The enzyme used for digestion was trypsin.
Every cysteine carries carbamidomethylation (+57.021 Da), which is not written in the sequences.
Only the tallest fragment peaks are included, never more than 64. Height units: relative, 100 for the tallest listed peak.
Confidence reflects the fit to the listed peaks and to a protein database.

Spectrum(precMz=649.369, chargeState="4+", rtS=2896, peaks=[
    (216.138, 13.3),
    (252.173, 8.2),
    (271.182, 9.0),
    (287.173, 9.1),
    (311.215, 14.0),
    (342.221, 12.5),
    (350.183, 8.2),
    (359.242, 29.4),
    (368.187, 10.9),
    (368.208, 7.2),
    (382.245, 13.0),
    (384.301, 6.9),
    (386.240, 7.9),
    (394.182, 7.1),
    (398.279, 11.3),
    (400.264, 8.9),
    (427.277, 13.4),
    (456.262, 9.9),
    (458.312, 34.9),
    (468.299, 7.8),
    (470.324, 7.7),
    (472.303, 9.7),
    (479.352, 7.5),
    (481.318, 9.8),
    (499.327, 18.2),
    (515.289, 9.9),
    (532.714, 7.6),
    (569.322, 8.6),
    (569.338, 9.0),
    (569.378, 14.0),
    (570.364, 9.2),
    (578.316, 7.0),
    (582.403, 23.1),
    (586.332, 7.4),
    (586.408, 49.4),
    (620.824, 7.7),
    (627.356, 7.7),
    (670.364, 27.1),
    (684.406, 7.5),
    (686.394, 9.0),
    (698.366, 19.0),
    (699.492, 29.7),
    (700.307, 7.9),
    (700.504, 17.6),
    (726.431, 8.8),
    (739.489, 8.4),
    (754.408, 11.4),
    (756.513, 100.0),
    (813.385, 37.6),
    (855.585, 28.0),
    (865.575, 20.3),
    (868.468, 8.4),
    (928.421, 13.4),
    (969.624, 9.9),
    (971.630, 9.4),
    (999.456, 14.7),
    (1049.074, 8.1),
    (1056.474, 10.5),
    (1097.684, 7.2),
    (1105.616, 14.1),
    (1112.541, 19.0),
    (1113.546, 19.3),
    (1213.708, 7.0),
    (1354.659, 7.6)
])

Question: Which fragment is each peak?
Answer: 359.242 = y3; 458.312 = y4; 586.408 = y5; 699.492 = y6; 756.513 = y7; 855.585 = y8; 969.624 = y9; 1097.684 = y10; 386.240 = b4; 499.327 = b5; 570.364 = b6; 627.356 = b12^2; 569.378 = y5-NH3; 739.489 = y7-NH3; 481.318 = b5-H2O; 216.138 = int. SK; 287.173 = int. ASK; 398.279 = int. VGIK; 456.262 = int. ADLR

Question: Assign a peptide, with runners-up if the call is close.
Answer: {"VASKLADLRGQNEDQNVGIKVALR": "99%"}

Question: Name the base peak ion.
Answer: m/z 756.513 is assigned as y7, that is, the last 7 residues (GIKVALR), charge 1+.